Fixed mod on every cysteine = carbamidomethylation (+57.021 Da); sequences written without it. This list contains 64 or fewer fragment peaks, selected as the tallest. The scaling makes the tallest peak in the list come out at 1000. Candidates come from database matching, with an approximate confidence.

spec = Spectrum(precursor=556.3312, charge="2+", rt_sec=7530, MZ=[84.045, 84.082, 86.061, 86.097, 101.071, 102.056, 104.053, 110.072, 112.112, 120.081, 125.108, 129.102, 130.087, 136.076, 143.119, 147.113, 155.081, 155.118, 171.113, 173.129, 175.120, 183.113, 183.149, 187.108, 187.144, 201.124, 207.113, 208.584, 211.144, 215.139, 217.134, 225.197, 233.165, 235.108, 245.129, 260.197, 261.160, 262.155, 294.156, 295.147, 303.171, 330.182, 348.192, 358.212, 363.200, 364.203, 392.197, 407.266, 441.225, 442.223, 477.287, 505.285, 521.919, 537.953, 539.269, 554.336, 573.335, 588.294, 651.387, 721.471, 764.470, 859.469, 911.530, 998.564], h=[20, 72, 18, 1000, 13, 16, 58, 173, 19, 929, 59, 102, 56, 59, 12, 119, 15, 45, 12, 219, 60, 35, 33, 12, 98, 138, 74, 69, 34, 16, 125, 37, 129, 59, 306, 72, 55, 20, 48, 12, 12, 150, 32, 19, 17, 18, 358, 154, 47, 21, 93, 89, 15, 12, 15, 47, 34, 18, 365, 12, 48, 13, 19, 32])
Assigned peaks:
imm(K-NH3) 84.082
imm(L/I) 86.097
imm(F) 120.081
y1-H2O 129.102
y1-NH3 130.087
y1 147.113
a2 173.129
b2-H2O 183.113
int LP-CO 183.149
b2 201.124
int SF-CO 207.113
int LP 211.144
int PF-CO 217.134
int FL-CO 233.165
int SF 235.108
int PF 245.129
y2 260.197
int FL 261.160
int FF 295.147
b3-H2O 330.182
b3 348.192
int FLP 358.212
int PFF 392.197
y3 407.266
int FLPF 505.285
y4 554.336
y5 651.387
y6 764.470
y8 998.564
Sequence: LSFLPFFLK [99%]
Elemental formula: C59H86N10O11
Precursor mass error: +0.1 ppm
Cleavages seen: 8 of 8
Source protein: Dihydrolipoamide acetyltransferase component of pyruvate dehydrogenase complex (DBT, A0ABI7YYP4)
Residues: 312-320
Protein's organism: Felis catus
Measured neutral mass: 1110.648 Da
Residues the ladder does not order: none

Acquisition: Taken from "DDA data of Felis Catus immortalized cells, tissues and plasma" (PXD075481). The specimen is from Felis catus. Sample conditions: material: brain tissue; health: healthy. Digestion was done with trypsin. Instrument and fragmentation method: Q Exactive HF, HCD.